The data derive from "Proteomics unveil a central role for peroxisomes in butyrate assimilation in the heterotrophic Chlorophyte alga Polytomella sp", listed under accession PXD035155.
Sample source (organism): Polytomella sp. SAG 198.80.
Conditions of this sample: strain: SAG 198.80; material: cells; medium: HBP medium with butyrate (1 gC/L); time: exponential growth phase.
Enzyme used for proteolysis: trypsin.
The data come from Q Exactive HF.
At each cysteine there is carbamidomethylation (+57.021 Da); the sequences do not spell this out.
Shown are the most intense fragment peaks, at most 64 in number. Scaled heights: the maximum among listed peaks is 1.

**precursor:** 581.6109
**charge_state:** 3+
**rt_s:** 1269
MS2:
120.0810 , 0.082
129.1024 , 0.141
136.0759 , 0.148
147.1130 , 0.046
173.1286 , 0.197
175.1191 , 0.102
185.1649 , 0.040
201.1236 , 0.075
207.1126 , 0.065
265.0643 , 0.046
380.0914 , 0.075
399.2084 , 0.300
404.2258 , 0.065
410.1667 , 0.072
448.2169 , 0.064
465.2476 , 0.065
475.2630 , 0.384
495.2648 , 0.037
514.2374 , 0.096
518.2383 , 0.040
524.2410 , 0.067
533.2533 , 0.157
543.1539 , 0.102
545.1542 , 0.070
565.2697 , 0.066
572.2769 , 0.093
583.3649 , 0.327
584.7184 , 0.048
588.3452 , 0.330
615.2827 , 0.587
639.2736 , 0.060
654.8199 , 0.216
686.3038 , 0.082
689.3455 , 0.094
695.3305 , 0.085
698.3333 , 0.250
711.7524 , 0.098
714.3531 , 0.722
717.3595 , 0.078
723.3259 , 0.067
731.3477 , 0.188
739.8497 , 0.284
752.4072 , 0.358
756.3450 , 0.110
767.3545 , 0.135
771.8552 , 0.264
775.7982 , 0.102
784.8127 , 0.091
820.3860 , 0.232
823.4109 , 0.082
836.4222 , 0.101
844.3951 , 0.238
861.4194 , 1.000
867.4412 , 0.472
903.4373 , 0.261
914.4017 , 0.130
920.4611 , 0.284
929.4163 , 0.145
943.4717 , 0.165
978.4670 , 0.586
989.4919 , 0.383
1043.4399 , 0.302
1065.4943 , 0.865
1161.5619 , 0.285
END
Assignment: SLM(+15.99)SFGDKFVTDHSR
Probability correct: 0.99
Chemical formula: C75H115N21O25S | Calculated mass: 1741.8094 Da | Explained intensity: 39% | Bonds covered: 12 of 14 | Precursor neutral mass: 1741.811 Da | Residues the ladder does not order: S1-L2, H13-S14
Matched peaks: F immonium (120.0810), a(2) (173.1286), y(1) (175.1191), b(2) (201.1236), y(3) (399.2084), internal FGDK (448.2169), y(8)²⁺ (495.2648), y(4) (514.2374), y(10)-H2O²⁺ (572.2769), y(5) (615.2827), b(6) (639.2736), y(11)²⁺ (654.8199), y(12)²⁺ (698.3333), y(6) (714.3531), y(13)-CH4SO²⁺ (739.8497), y(13)²⁺ (771.8552), y(7)-NH3 (844.3951), y(7) (861.4194), y(10) (1161.5619)